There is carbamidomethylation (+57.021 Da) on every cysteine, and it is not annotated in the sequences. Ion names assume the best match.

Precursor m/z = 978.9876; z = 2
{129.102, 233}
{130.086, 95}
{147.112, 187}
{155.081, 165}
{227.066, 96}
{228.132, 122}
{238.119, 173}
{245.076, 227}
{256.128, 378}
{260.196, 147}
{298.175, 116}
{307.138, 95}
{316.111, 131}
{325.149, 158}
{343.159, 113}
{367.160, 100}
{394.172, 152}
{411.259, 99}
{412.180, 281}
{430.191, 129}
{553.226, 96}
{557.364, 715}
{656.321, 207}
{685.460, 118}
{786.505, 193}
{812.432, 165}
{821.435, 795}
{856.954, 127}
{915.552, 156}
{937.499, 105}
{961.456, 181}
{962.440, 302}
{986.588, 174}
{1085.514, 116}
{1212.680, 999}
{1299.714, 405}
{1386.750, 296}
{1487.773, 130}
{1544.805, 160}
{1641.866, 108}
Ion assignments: 147.112 is y1 | 260.196 is y2 | 557.364 is y5 | 685.460 is y6 | 786.505 is y7 | 915.552 is y8 | 986.588 is y9 | 1212.680 is y11 | 1299.714 is y12 | 1386.750 is y13 | 1544.805 is y15 | 1641.866 is y16 | 821.435 is y16²⁺ | 856.954 is y17²⁺ | 245.076 is b2 | 316.111 is b3 | 129.102 is y1-H2O | 130.086 is y1-NH3 | 812.432 is y16-H2O²⁺ | 227.066 is b2-H2O | 553.226 is b6-H2O | 155.081 is int PG | 238.119 is int PGT-H2O | 256.128 is int PGT | 298.175 is int PSL | 343.159 is int PGTS | 411.259 is int PSLL | 430.191 is int PGTSS | 656.321 is int PEAETK
Best candidate: EDAPGTSSPEAETKPSLLK
P(correct): 99%
Matched intensity: 80% | Bonds covered: 13 of 18 | Protein match: Zinc finger CW-type PWWP domain protein 1 (Zcwpw1, Q6IR42) | Position in protein: 38-56 | Species: Mus musculus

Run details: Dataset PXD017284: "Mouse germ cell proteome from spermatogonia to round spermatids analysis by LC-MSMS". Biological source: Mus musculus. Recorded for this sample: material: male germ cells; fraction: fraction 1. The protease used was trypsin. Measured on Q Exactive HF (HCD).